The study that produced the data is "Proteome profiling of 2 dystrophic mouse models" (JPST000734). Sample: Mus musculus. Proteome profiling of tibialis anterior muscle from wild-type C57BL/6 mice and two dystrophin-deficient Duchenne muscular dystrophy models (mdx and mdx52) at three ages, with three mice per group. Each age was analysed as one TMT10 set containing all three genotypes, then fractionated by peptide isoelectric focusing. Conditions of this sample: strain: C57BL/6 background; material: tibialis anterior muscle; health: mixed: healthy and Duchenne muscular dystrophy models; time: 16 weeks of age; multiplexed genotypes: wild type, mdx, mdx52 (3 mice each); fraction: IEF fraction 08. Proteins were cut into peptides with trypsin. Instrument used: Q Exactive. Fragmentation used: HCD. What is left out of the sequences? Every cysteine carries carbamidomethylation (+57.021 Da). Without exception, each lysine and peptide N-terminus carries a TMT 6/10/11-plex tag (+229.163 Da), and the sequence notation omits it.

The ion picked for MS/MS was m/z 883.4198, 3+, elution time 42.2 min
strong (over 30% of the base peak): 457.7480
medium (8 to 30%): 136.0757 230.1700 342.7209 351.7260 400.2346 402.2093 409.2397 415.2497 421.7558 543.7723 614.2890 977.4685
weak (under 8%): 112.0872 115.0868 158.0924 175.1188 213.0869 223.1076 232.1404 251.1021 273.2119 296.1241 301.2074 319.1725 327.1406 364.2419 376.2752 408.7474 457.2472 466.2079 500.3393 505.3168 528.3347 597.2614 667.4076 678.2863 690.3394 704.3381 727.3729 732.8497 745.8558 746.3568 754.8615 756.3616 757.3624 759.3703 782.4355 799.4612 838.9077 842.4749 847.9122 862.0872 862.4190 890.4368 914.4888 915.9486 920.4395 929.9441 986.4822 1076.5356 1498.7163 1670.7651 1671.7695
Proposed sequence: ANIRDN(+0.98)GDGTYTVSYLPDM(+15.99)SGR
Match confidence: 0.99
Modified residues: deamidation on N6 and oxidation on M19
Calculated monoisotopic mass: 2647.2387 Da
Cleavages seen: 15 of 21
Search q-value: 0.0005
Protein's organism: Mus musculus
Order not fixed by the main ion series: G7-D8, G9-Y11, V13-S14, Y15-L16, P17-D18
Ion assignments:
y_1: 175.1188
y_2: 232.1404
y_3: 319.1725
y_4: 466.2079
y_6: 678.2863
b_1: 301.2074
b_2: 415.2497
b_3: 528.3347
b_4^2: 342.7209
b_5: 799.4612
b_5^2: 400.2346
b_6: 914.4888
b_6^2: 457.7480
b_8^2: 543.7723
b_11^2: 704.3381
b_12^2: 754.8615
b_14^2: 847.9122
y_1-17: 158.0924
y_4-64: 402.2093
y_7-64: 727.3729
y_8-64: 890.4368
y_10-64: 1076.5356
y_14-64: 1498.7163
y_16-64: 1670.7651
b_4-17: 667.4076
b_5-17: 782.4355
b_10-17^2: 614.2890
b_12-18^2: 745.8558
b_14-18^2: 838.9077
b_15-18^2: 920.4395
b_16-17^2: 977.4685
a_1: 273.2119
a_3: 500.3393
precursor-64^3: 862.0872
internal-PD: 213.0869
internal-SY-28: 223.1076
internal-SY: 251.1021
R-17 immonium: 112.0872
Y immonium: 136.0757
intact tag: 230.1700
b_12-18^2+i: 746.3568
precursor-64^3+i: 862.4190
y_16-64+i: 1671.7695